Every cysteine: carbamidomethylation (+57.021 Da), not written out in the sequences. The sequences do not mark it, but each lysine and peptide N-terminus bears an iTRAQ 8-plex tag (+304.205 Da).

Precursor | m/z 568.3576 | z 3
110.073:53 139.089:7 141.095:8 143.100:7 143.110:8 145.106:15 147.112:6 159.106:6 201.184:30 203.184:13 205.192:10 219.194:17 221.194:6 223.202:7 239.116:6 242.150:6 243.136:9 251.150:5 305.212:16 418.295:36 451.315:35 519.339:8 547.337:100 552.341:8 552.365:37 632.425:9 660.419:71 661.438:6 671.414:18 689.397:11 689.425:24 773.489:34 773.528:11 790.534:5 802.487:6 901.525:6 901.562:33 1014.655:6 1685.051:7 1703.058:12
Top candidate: LEILQIHTK
Confidence: almost certain
Also possible: nothing close
PTMs: only the fixed ones | Chemical formula: C64[13C]14H135N19[15N]2O20 | Calculated monoisotopic mass: 1702.0603 Da | Precursor mass error: -5.5 ppm | Bonds covered: 7 of 8 | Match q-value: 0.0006 | Taxon: Felis catus | Precursor neutral mass: 1702.051 Da | Residues the ladder does not order: L4-Q5
Interpreted peaks:
547.337	b2
660.419	b3
110.073	immonium H
552.365	y2
418.295	b1
451.315	y1
901.562	b5
689.425	y3
671.414	y3-H2O
305.212	tag ion
1703.058	precursor
632.425	a3
519.339	a2
1014.655	b6
242.150	int LQ
251.150	int IH

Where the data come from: Source species: Felis catus. Sample details: time: 7 days post-infection. The proteins had been digested by trypsin. Source instrument: TripleTOF 5600.